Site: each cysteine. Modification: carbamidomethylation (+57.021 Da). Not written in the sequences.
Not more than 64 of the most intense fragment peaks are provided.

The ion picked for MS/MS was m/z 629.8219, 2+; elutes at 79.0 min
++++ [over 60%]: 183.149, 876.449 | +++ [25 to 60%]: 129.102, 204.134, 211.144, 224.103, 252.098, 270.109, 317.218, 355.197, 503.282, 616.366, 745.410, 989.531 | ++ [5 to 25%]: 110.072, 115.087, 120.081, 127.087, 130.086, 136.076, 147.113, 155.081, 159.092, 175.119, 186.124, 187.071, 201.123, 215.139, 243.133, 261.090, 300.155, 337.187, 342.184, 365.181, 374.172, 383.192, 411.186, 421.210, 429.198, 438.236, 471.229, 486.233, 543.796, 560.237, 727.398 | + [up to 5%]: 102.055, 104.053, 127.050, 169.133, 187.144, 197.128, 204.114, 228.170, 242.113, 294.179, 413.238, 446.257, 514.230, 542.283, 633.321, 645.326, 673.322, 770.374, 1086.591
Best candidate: N(deam)GPLMELGEIGK
Confidence: secure, 99%
Competing matches: none
Error: +1.4 ppm
Species: Dreissena polymorpha
Precursor neutral mass: 1257.629 Da
Fragment annotation: 102.055 (imm(E)), 104.053 (imm(M)), 127.087 (internal GP-CO), 129.102 (y1-H2O), 130.086 (y1-NH3), 147.113 (y1), 155.081 (internal GP), 183.149 (internal PL-CO), 186.124 (y2-H2O), 187.071 (internal GE), 204.134 (y2), 211.144 (internal PL), 215.139 (internal EL-CO), 242.113 (a3), 243.133 (internal EL), 252.098 (b3-H2O), 261.090 (internal ME), 270.109 (b3), 300.155 (internal ELG), 317.218 (y3), 342.184 (internal PLM), 355.197 (a4), 365.181 (b4-H2O), 374.172 (internal LME), 383.192 (b4), 413.238 (internal LGEI), 429.198 (internal ELGE), 446.257 (y4), 471.229 (internal PLME), 503.282 (y5), 514.230 (b5), 543.796 (y10++), 616.366 (y6), 727.398 (y7-H2O), 745.410 (y7), 876.449 (y8), 989.531 (y9), 1086.591 (y10)

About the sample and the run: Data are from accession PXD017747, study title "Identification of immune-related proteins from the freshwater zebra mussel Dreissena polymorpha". Organism of origin: Dreissena polymorpha. Digested with trypsin. Recorded on Q Exactive HF.